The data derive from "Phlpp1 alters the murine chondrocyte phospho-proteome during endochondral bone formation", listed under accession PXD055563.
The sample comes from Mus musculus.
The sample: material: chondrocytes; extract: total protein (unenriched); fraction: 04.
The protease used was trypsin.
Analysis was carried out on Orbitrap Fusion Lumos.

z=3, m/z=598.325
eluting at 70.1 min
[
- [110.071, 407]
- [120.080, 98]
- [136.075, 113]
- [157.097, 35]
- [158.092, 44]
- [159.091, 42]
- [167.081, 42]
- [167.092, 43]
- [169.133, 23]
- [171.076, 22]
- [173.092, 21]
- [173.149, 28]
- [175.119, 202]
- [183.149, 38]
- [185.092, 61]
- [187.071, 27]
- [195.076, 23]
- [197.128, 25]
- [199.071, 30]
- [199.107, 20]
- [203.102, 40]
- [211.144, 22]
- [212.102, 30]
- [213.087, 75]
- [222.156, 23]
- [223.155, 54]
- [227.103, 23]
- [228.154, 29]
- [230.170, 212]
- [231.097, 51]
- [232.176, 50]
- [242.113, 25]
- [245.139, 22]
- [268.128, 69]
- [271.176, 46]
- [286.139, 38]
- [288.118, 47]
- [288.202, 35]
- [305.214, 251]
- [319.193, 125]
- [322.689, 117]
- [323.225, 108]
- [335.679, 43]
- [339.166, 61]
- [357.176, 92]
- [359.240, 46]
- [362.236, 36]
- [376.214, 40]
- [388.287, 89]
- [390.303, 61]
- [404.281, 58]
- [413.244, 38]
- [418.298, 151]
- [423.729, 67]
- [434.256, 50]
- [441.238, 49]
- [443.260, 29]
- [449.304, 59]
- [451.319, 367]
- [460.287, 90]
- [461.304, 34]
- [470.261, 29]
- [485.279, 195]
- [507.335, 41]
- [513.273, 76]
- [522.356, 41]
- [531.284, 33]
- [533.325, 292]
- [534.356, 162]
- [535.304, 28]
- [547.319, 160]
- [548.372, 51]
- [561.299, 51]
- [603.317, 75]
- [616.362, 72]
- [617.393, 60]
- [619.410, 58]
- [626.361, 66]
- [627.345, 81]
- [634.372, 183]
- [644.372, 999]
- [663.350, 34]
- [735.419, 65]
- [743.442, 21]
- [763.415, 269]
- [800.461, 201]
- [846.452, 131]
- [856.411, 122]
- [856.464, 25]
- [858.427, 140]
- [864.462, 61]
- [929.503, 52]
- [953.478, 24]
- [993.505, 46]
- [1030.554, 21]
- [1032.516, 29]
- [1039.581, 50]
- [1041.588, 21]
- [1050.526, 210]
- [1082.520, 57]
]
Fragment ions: GV internal 157.10 | y1-NH3 158.09 | PS-H2O internal 167.08 | VP-CO internal 169.13 | TA internal 173.09 | y1 175.12 | PS internal 185.09 | EG internal 187.07 | VP internal 197.13 | TE-CO internal 203.10 | TE-H2O internal 213.09 | TE internal 231.10 | EGV-H2O internal 268.13 | y2-NH3 271.18 | EGV internal 286.14 | TEG internal 288.12 | y2 288.20 | tag ion 305.21 | y6²⁺ 322.69 | PSTA internal 357.18 | y3 359.24 | a1 390.30 | b1 418.30 | y4-NH3 443.26 | y4 460.29 | PSTAI internal 470.26 | b2 533.33 | y5 547.32 | b3-H2O 616.36 | y6-H2O 626.36 | y6-NH3 627.35 | b3 634.37 | y6 644.37 | a4 735.42 | y7 743.44 | b4 763.42 | y8 800.46 | b5-H2O 846.45 | b5 864.46 | y9 929.50 | b6 993.51 | y10 1030.55 | b7-H2O 1032.52 | b7 1050.53
Leading candidate: [TMTpro]-LDTETEGVPSTAIR 0.99
Modified residues: a TMTpro tag on the N-terminus
Molecular formula: C70[13C]7H130N18[15N]2O28
Calculated monoisotopic mass: 1791.9539 Da
Bonds covered: 13 of 13
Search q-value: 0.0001
Protein: Cyclin-dependent kinase 2 (Cdk2, P97377)
Location: 37-50
Taxon: Mus musculus
Order not fixed by the main ion series: none